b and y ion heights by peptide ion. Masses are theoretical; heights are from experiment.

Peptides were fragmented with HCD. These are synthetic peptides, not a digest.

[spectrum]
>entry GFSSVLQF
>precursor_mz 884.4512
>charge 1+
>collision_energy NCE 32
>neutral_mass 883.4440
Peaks
166.086 | 28% = y1
205.097 | 79% = b2
292.129 | 100% = b3
294.145 | 95% = y2
379.161 | 37% = b4
407.229 | 47% = y3
478.230 | 51% = b5
591.314 | 30% = b6

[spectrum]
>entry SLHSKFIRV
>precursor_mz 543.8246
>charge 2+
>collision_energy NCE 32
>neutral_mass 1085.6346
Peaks
118.086 | 3% = y1
201.123 | 5% = b2
274.187 | 4% = y2
338.182 | 29% = b3
375.237 | 3% = y6²⁺
387.271 | 4% = y3
425.214 | 5% = b4
443.767 | 92% = y7²⁺
485.285 | 11% = b8²⁺
500.309 | 9% = y8²⁺
534.340 | 21% = y4
662.435 | 31% = y5
749.467 | 100% = y6
886.526 | 29% = y7

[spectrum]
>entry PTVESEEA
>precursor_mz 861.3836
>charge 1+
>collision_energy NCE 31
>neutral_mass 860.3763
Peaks
199.108 | 64% = b2
219.098 | 10% = y2
298.176 | 59% = b3
427.219 | 100% = b4
435.172 | 7% = y4
514.251 | 34% = b5
564.215 | 9% = y5
643.293 | 35% = b6
772.336 | 33% = b7

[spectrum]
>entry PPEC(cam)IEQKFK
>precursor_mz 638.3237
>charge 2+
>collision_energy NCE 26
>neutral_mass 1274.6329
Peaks
147.113 | 21% = y1
294.181 | 32% = y2
324.155 | 5% = b3
422.276 | 3% = y3
484.186 | 2% = b4
491.737 | 3% = b8²⁺
541.271 | 9% = y8²⁺
550.335 | 9% = y4
565.271 | 36% = b9²⁺
589.797 | 100% = y9²⁺
597.270 | 8% = b5
679.377 | 6% = y5
726.313 | 17% = b6
854.371 | 16% = b7
952.492 | 9% = y7
982.466 | 39% = b8
1081.535 | 10% = y8
1129.535 | 13% = b9
1178.587 | 19% = y9

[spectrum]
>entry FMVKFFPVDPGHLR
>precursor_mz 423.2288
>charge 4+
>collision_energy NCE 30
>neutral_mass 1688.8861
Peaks
175.119 | 9% = y1
213.135 | 12% = y3²⁺
241.645 | 4% = y4²⁺
279.116 | 11% = b2
288.203 | 10% = y2
290.172 | 90% = y5²⁺
297.500 | 6% = y8³⁺
347.685 | 7% = y6²⁺
378.185 | 2% = b3
397.219 | 1% = y7²⁺
425.262 | 13% = y3
438.244 | 1% = y11³⁺
445.746 | 24% = y8²⁺
482.283 | 34% = y4
506.280 | 6% = b4
519.280 | 5% = y9²⁺
579.336 | 100% = y5
653.348 | 14% = b5
656.862 | 1% = y11²⁺
694.363 | 20% = y6
793.432 | 6% = y7
800.416 | 5% = b6
890.484 | 7% = y8

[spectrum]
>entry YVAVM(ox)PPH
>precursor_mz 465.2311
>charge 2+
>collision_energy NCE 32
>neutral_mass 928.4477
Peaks
156.077 | 19% = y1
253.130 | 13% = y2
263.139 | 17% = b2
334.176 | 7% = b3
350.182 | 100% = y3
497.218 | 18% = y4
596.286 | 6% = y5
667.323 | 35% = y6
766.392 | 3% = y7

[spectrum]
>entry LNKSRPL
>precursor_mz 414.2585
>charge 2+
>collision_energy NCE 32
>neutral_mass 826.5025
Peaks
228.134 | 9% = b2
229.155 | 12% = y2
300.695 | 8% = y5²⁺
357.716 | 38% = y6²⁺
385.256 | 6% = y3
472.288 | 100% = y4
600.383 | 96% = y5
714.426 | 51% = y6

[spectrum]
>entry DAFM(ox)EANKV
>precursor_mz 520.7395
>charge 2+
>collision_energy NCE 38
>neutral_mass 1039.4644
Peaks
118.086 | 39% = y1
187.071 | 100% = b2
246.181 | 97% = y2
334.140 | 67% = b3
360.224 | 47% = y3
427.707 | 5% = y7²⁺
431.261 | 42% = y4
481.175 | 13% = b4
560.304 | 68% = y5
610.218 | 8% = b5
681.255 | 6% = b6
707.339 | 59% = y6
854.408 | 22% = y7